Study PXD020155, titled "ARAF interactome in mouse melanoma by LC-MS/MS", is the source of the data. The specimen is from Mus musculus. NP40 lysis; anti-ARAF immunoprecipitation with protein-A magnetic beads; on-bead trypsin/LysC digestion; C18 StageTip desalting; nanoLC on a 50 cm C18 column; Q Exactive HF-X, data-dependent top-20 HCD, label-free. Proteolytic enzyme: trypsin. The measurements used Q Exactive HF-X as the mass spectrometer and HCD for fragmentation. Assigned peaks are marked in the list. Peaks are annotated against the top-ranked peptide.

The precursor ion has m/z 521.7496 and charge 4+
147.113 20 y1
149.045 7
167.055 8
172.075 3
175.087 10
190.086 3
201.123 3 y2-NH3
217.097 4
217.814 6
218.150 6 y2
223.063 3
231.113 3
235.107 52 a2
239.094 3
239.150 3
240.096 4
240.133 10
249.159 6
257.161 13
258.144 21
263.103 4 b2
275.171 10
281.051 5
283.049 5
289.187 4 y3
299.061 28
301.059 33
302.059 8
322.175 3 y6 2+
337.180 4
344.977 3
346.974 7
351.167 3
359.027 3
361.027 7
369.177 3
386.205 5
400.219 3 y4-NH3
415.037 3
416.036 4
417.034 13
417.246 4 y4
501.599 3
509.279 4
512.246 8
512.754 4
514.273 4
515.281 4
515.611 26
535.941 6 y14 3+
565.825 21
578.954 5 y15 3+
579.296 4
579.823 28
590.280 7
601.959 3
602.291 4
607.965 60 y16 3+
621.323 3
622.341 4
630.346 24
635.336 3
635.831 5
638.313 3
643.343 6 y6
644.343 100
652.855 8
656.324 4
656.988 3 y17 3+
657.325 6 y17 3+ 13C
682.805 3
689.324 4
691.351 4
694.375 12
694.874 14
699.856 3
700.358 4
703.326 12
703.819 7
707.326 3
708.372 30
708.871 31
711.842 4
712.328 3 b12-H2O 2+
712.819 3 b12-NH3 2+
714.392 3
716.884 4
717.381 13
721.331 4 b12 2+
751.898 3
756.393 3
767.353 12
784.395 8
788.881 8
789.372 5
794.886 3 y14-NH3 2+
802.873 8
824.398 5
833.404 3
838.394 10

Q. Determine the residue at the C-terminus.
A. The residue is lysine (K).

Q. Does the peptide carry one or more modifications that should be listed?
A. No, none.

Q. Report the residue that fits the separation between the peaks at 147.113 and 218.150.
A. For a gap of 71.037, the match is alanine (A), with residue mass 71.037.

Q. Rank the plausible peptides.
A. DFSESRNNRFSTPEQAAK (confidence 0.99)

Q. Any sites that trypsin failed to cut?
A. Yes; the enzyme missed 2, after R6 and R9.

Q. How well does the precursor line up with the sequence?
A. Error in ppm: -1.2 (calculated m/z 521.7503).

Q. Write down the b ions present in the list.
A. b2 and b12.